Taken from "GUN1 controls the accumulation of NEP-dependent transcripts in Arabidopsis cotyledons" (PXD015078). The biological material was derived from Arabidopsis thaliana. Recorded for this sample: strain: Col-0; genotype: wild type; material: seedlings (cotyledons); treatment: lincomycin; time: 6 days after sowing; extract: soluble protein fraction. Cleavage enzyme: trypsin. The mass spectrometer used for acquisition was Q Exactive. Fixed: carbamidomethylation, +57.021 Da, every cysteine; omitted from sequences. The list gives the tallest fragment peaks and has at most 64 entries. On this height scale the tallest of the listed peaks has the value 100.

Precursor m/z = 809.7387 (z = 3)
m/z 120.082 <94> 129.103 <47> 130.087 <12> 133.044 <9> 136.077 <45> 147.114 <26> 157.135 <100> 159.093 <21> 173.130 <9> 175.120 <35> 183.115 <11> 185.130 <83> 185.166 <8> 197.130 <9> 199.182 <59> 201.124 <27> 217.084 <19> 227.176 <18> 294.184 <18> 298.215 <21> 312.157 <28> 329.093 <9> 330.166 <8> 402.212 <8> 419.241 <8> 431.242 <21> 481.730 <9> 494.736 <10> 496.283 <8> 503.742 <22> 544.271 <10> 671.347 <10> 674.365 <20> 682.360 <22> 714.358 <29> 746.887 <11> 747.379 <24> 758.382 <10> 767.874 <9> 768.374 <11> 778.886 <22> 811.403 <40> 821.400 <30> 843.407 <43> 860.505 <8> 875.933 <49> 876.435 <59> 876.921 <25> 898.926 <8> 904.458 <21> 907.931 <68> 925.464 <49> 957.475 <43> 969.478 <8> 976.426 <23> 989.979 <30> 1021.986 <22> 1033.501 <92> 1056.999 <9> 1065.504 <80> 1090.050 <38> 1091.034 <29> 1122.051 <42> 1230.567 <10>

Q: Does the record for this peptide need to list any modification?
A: Yes. Present: oxidation on M16.

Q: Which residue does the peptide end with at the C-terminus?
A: Arginine, i.e. R.

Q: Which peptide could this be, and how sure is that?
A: AIISEVEEESSSSRPM(+15.99)IFPFR (high, 99%)

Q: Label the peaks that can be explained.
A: 157.135 [a2], 120.082 [immonium F], 1033.501 [y18-CH4SO²⁺], 185.130 [b2], 1065.504 [y18²⁺], 907.931 [y15²⁺], 876.435 [y15-CH4SO²⁺ iso1], 199.182 [II-CO internal], 875.933 [y15-CH4SO²⁺], 843.407 [y14²⁺], 1122.051 [y19²⁺], 811.403 [y14-CH4SO²⁺], 1090.050 [y19-CH4SO²⁺], 175.120 [y1], 714.358 [y12²⁺], 312.157 [ISE-H2O internal], 201.124 [IS internal], 1021.986 [y17²⁺], 682.360 [y12-CH4SO²⁺], 778.886 [y13²⁺], 298.215 [b3], 217.084 [SE internal], 227.176 [II internal], 183.115 [IS-H2O internal], 746.887 [y13-CH4SO²⁺], 1056.999 [y18-NH3²⁺], 173.130 [IS-CO internal], 898.926 [y15-H2O²⁺], 496.283 [b5-H2O], 330.166 [ISE internal], 419.241 [y3]